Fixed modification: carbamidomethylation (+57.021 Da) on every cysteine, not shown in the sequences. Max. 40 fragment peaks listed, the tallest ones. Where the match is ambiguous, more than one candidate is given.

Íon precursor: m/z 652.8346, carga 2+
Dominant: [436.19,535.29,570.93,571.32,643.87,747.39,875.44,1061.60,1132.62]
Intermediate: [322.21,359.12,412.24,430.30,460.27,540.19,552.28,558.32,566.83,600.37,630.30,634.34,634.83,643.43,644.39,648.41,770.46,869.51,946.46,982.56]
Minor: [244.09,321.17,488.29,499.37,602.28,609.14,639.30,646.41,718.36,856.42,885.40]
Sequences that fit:
* TAADAQVIVDSSK, very high
Formula: C54H93N15O22
Error: -5.6 ppm
Intensity explained: 57%
Cleavages seen: 10 of 12
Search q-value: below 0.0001
Protein: PDZ domain-containing protein (AB1Y20_000665, A0AB34K788)
Species: Prymnesium parvum
Residues the ladder does not order: S11-K13
What each peak is:
244.09,b3+
321.17,y3+
359.12,b4+
412.24,b5-H2O+
430.30,b5+
436.19,y4+
535.29,y5+
540.19,b6-H2O+
558.32,b6+
566.83,y11++
602.28,y12++
630.30,y6-H2O+
639.30,b7-H2O+
643.87,prec-H2O++
648.41,y6+
747.39,y7+
770.46,b8+
869.51,b9+
875.44,y8+
946.46,y9+
1061.60,y10+
1132.62,y11+

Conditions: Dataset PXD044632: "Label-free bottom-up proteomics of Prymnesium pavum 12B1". The origin of the sample is Prymnesium parvum. Recorded for this sample: strain: 12B1; material: lyophilized cell pellet; extract: tryptic peptides (urea/SDS lysate). Protease: trypsin. Data were collected with CID fragmentation on Orbitrap Fusion. Fragments were measured at unit resolution, so match them within 0.5 m/z.